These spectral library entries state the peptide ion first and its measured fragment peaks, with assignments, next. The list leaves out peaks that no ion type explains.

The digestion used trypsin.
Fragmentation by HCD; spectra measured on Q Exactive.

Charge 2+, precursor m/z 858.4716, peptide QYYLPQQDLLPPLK
[101.072, 7%] <a1>
[136.076, 49%] <imm. Y>
[147.113, 6%] <y1>
[226.119, 8%] <int PQ>
[264.135, 26%] <a2>
[274.119, 10%] <b2-18>
[292.130, 32%] <b2>
[354.178, 7%] <int PQQ>
[357.251, 10%] <y3>
[436.293, 4%] <y4-18>
[437.183, 17%] <b3-18>
[438.168, 15%] <b3-17>
[454.303, 100%] <y4>
[455.194, 48%] <b3>
[469.204, 11%] <int PQQD>
[550.267, 8%] <b4-18>
[574.838, 14%] <y10^2>
[582.290, 11%] <int PQQDL>
[695.374, 18%] <int PQQDLL>
[849.468, 7%] <prec-18^2>
[849.970, 9%] <prec-18^2 isotope>
[923.558, 5%] <y8>
[1148.669, 64%] <y10>
[1244.630, 6%] <b10-18>
[1245.616, 6%] <b10-17>
[1261.755, 9%] <y11>
[1424.816, 7%] <y12>
Confidence: 99%

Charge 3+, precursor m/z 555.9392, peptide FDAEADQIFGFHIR
[101.071, 7%] <imm. Q>
[102.056, 10%] <imm. E>
[120.081, 100%] <imm. F>
[159.077, 5%] <int DA-28>
[173.093, 6%] <int AE-28>
[175.119, 10%] <y1>
[187.072, 8%] <int DA>
[201.087, 11%] <int AE>
[235.108, 17%] <a2>
[244.093, 7%] <int DQ>
[263.103, 23%] <b2>
[315.130, 10%] <int ADQ>
[334.141, 5%] <b3>
[425.266, 8%] <y3>
[572.329, 5%] <y4>
[629.354, 29%] <y5>
[776.421, 48%] <y6>
[889.503, 14%] <y7>
[1017.559, 4%] <y8>
[1132.580, 6%] <y9>
Confidence: 99%

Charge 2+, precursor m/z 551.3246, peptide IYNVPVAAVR
[136.076, 33%] <imm. Y>
[175.119, 24%] <y1>
[249.160, 33%] <a2>
[277.155, 21%] <b2>
[391.198, 34%] <b3>
[612.384, 100%] <y6>
[711.453, 11%] <y7>
[825.496, 40%] <y8>
[988.564, 8%] <y9>
Confidence: 99%